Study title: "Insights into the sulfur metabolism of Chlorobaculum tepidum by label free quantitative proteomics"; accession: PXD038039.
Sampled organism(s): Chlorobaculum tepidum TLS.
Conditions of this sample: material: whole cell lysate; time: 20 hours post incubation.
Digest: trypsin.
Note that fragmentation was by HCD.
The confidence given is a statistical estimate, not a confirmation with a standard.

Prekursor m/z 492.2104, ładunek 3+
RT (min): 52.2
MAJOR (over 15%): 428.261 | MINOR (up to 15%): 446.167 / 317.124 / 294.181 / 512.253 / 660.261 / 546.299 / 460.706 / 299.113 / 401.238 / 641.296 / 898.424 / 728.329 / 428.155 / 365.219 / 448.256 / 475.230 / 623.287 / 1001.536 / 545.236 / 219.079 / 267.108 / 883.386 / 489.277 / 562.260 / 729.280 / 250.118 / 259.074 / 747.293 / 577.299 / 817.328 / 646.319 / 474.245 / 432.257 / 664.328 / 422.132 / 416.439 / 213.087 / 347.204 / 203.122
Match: YH[+15.9949]EVDSSEM[+15.9949]AFK
How sure: 75%
Neutral mass: 1473.609 Da
Assigned peaks: 446.167 -> b3 | 317.124 -> b2 | 294.181 -> y2 | 512.253 -> y4 | 660.261 -> b5 | 299.113 -> b2-H2O | 641.296 -> y5 | 728.329 -> y6 | 428.155 -> b3-H2O | 365.219 -> y3 | 448.256 -> y4-CH4SO | 623.287 -> y5-H2O | 545.236 -> b4 | 729.280 -> b6-H2O | 747.293 -> b6 | 577.299 -> y5-CH4SO | 664.328 -> y6-CH4SO